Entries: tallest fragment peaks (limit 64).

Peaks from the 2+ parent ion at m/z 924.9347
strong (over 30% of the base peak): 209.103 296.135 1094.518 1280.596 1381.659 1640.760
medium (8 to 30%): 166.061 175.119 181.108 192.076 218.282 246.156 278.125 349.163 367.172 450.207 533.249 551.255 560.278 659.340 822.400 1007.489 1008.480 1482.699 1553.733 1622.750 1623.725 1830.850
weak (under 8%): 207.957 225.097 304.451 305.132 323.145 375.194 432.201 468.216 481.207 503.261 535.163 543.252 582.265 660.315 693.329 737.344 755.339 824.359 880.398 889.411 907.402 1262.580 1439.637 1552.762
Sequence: AHSATTWSGQYVGGAEAR - 99%
Mods: none; Elemental formula: C79H117N25O27; Theoretical neutral mass: 1847.8551 Da; Bond coverage: 16 of 17; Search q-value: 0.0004; Source protein: Streptavidin (P22629); Location: 110-127; Protein's organism: Streptomyces avidinii; Order not shown by the fragments: G14-A15
Identified fragments: y1+ 175.119; a2+ 181.108; b2+ 209.103; internal-HS 225.097; y2+ 246.156; b3-H2O+ 278.125; b3+ 296.135; b4-H2O+ 349.163; b4+ 367.172; y3+ 375.194; b9++ 450.207; b5+ 468.216; y5+ 503.261; y6-NH3+ 543.252; b6-H2O+ 551.255; y6+ 560.278; y7+ 659.340; b7-H2O+ 737.344; b7+ 755.339; y8+ 822.400; b8-H2O+ 824.359; y17-H2O++ 880.398; y17++ 889.411; y10+ 1007.489; y11+ 1094.518; y12-H2O+ 1262.580; y12+ 1280.596; y13+ 1381.659; y14+ 1482.699; y15+ 1553.733; y16-H2O+ 1622.750; y16-NH3+ 1623.725; y16+ 1640.760

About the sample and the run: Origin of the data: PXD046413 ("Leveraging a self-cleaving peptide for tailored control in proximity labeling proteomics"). Organism(s): Homo sapiens. Conditions of this sample: material: cells; extract: streptavidin pull-down of biotinylated proteins. The peptides result from digestion with trypsin. Spectra were acquired on Q Exactive HF. Multiply charged fragments may be listed at their singly charged m/z, since the data were charge-deconvoluted.